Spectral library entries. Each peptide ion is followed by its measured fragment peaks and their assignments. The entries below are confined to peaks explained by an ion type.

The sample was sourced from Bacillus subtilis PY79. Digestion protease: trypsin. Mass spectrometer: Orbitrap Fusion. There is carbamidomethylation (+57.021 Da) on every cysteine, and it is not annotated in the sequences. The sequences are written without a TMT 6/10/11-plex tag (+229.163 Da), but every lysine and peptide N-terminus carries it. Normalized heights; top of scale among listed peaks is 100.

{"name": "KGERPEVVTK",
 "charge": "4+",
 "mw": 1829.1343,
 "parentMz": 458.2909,
 "msms": [[230.1708, 95, "whole tag"], [376.2770, 43, "y1"], [387.2507, 10, "b3++"], [477.3252, 63, "y2"], [576.3941, 32, "y3"], [675.4629, 14, "y4"], [901.5596, 13, "y6"], [912.5702, 63, "b4-NH3"], [929.5948, 13, "b4"], [1009.6195, 6, "b5-NH3"], [1127.6989, 41, "a6"], [1138.6742, 100, "b6-NH3"], [1155.6934, 98, "b6"], [1226.7660, 40, "a7"], [1237.7354, 23, "b7-NH3"], [1243.7261, 12, "y9"], [1254.7642, 20, "b7"], [1325.8359, 35, "a8"], [1353.8290, 29, "b8"], [1436.8668, 11, "b9-H2O"]]}
Confidence: 0.99

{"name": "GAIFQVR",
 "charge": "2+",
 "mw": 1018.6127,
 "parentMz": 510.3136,
 "msms": [[101.0710, 5, "immonium Q"], [120.0809, 17, "immonium F"], [158.0926, 9, "y1-NH3"], [175.1191, 20, "y1"], [230.1706, 81, "whole tag"], [287.1924, 4, "b1"], [358.2297, 16, "b2"], [443.3195, 9, "a3"], [471.3141, 56, "b3"], [549.3154, 4, "y4"], [590.3911, 4, "a4"], [618.3837, 31, "b4"], [718.4481, 5, "a5"], [733.4376, 5, "y6"], [746.4427, 23, "b5"], [1019.6227, 100, "precursor"]]}
Confidence: 0.99